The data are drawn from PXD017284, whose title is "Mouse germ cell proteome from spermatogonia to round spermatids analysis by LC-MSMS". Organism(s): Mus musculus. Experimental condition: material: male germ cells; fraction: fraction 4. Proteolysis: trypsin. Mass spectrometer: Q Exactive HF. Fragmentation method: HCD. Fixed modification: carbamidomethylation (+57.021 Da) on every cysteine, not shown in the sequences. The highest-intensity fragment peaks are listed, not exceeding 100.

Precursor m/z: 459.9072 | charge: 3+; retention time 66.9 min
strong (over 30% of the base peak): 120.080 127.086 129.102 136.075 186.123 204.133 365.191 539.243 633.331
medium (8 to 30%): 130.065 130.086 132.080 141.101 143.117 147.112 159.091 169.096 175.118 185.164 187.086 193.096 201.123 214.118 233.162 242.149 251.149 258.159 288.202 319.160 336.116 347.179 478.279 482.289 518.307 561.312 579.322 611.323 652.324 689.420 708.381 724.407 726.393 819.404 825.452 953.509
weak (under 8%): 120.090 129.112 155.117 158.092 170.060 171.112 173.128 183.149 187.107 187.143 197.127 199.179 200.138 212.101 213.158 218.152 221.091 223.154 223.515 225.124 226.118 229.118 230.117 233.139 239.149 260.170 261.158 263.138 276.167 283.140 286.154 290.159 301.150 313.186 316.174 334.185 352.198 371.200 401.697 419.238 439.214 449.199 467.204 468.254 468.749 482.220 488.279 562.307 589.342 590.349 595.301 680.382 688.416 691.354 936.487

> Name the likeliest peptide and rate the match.
NLHLTFLGYDGK - 0.99

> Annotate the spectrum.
{"y1": 147.112, "y2": 204.133, "y3": 319.160, "y4": 482.220, "y5": 539.243, "y6": 652.324, "b3": 365.191, "b4": 478.279, "b5": 579.322, "b6": 726.393, "y1-H2O": 129.102, "y1-NH3": 130.086, "y2-H2O": 186.123, "y2-NH3": 187.107, "y3-H2O": 301.150, "b3-H2O": 347.179, "b5-H2O": 561.312, "b6-H2O": 708.381, "a2": 200.138, "int HLT-H2O": 334.185, "int GYD": 336.116, "int HLT": 352.198, "int LGYD": 449.199, "immonium F": 120.080, "immonium Y": 136.075}
Likely co-fragmented peptide: NVVLQTLEGHLR (3+, m/z 460.26): y1 175.118, b2 214.118, y2 288.202, b3 313.186, y5 611.323, y6 724.407, y7 825.452, y8 953.509